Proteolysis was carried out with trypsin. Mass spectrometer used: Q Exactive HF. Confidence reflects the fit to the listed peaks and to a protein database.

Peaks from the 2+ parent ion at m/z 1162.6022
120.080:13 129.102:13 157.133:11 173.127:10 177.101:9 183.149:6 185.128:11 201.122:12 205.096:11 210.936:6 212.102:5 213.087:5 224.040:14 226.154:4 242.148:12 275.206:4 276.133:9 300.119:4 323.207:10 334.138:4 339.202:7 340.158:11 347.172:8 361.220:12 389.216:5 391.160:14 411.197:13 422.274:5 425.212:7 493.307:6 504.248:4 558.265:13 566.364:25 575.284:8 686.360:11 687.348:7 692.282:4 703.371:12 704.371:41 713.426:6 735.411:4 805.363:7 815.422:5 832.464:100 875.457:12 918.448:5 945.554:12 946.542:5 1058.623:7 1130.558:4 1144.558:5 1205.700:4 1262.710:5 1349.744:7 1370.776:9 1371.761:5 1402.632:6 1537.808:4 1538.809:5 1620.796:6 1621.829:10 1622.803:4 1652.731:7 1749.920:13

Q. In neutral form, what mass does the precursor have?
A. 2323.190 Da, which is the difference m/z − 1.00728 multiplied by 2.

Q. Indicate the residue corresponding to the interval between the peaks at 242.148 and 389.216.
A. Gap of 147.068 observed, consistent with residue mass 147.068 for phenylalanine (F).

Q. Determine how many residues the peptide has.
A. The peptide is 22 residues long.

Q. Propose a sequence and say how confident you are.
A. AIGFADPDSTSGFLIPNQAFKK, almost certain, 99%

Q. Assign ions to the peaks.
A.
- 275.206: y(2)
- 422.274: y(3)
- 493.307: y(4)
- 735.411: y(6)
- 832.464: y(7)
- 945.554: y(8)
- 1058.623: y(9)
- 1205.700: y(10)
- 1262.710: y(11)
- 1349.744: y(12)
- 1537.808: y(14)
- 1749.920: y(16)
- 875.457: y(16)(2+)
- 185.128: b(2)
- 242.148: b(3)
- 389.216: b(4)
- 575.284: b(6)
- 129.102: y(1)-18
- 815.422: y(7)-17
- 157.133: a(2)
- 361.220: a(4)
- 276.133: GFA internal
- 300.119: PDS internal
- 334.138: FAD internal
- 340.158: PNQ internal
- 347.172: QAF internal
- 391.160: GFAD internal
- 411.197: PNQA internal
- 558.265: PNQAF internal
- 686.360: PNQAFK internal
- 120.080: imm(F)
- 1538.809: y(14) isotope

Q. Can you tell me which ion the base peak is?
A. The ion y(7) gives the peak at m/z 832.464; it corresponds to the last 7 residues (PNQAFKK), charge 1+.

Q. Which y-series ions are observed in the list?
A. y2, y3, y4, y6, y7, y8, y9, y10, y11, y12, y14 and y16.

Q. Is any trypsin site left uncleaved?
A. 1, on the C-terminal side of K21.